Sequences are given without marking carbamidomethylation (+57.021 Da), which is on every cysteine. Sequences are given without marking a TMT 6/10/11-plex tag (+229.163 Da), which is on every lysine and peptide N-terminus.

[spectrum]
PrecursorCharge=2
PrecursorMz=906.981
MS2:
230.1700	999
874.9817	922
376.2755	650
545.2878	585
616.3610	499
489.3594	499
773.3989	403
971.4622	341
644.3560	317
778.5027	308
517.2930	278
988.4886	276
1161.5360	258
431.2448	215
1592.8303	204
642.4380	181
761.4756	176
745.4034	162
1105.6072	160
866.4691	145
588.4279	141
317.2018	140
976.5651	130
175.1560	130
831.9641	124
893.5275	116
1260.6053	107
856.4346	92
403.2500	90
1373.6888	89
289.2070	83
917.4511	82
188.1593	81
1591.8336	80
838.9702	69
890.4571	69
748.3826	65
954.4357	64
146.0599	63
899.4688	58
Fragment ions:
mz,ion
376.2755,y1 +K
489.3594,y2 +L
588.4279,y3 +V
778.5027,y4 +W(kyn)
893.5275,y5 +D
317.2018,b1 +S
431.2448,b2 +N
545.2878,b3 +N
644.3560,b4 +V
773.3989,b5 +E
761.4756,y4-NH3
976.5651,y6-CH4SO
1105.6072,y7-CH4SO
856.4346,b6-CH4SO
971.4622,b7-CH4SO
1161.5360,b8-CH4SO
1260.6053,b9-CH4SO
1373.6888,b10-CH4SO
289.2070,a1
403.2500,a2
517.2930,a3
616.3610,a4
745.4034,a5
874.9817,p-CH4SO++
230.1700,intact tag
Peptide: SNNVEM(ox)DW(kyn)VLK
Probability: 90%
Also possible: -
PTMs: oxidation on M6 and oxidation to kynurenine on W8
Share of listed intensity explained: 82%
Bond coverage: 10 of 10
From protein: Heterogeneous nuclear ribonucleoprotein H (Hnrnph1, O35737)
Measured neutral mass: 1811.947 Da

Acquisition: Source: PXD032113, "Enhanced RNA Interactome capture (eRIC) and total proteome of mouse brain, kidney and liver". The sample under study is from Mus musculus. Recorded for this sample: strain: C57BL/6J; genotype: wild type. Digest: trypsin. Measured on Orbitrap Fusion Lumos.